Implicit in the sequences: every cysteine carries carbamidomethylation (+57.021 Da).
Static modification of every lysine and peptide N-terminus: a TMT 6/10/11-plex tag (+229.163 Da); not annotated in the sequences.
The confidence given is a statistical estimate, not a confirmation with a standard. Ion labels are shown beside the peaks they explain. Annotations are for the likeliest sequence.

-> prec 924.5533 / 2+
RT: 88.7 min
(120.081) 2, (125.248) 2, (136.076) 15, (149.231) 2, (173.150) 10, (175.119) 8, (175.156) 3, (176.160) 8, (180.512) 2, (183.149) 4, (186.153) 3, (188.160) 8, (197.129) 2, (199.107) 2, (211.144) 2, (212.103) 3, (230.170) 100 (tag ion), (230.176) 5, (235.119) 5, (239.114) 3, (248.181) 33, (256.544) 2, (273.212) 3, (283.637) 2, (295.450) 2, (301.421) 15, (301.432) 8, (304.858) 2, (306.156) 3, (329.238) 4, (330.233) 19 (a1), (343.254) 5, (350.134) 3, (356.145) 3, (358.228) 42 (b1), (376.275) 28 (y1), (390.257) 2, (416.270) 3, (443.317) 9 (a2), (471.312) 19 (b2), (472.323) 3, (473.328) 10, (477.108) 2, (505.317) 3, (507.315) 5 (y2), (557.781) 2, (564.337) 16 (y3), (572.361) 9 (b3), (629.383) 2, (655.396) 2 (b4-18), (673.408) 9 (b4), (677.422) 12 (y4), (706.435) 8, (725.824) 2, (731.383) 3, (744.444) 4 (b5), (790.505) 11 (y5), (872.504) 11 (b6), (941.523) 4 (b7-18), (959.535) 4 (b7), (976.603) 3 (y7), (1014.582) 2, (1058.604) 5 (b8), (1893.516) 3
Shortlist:
1. QITTAQSVILGMK (near certain)
Modified residues: only the fixed ones
Precursor error: -1.9 ppm
Share of listed intensity explained: 58%
Bonds covered: 12 of 12
Protein match: NACHT and WD repeat domain-containing protein 2 (Nwd2, Q6P5U7)
Protein's organism: Mus musculus
Precursor neutral mass: 1847.092 Da

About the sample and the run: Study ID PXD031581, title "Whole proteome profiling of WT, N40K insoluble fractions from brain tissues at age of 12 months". In terms of species, the sample is from Mus musculus. Sample details: run type: fraction series; material: hippocampus; time: 12 months of age; extract: RIPA-insoluble fraction (8 M urea, 2% SDS); tmt mix: wild type and N40K transgenic; fraction: 28. The protease here was trypsin. Data were collected with HCD fragmentation on Q Exactive HF.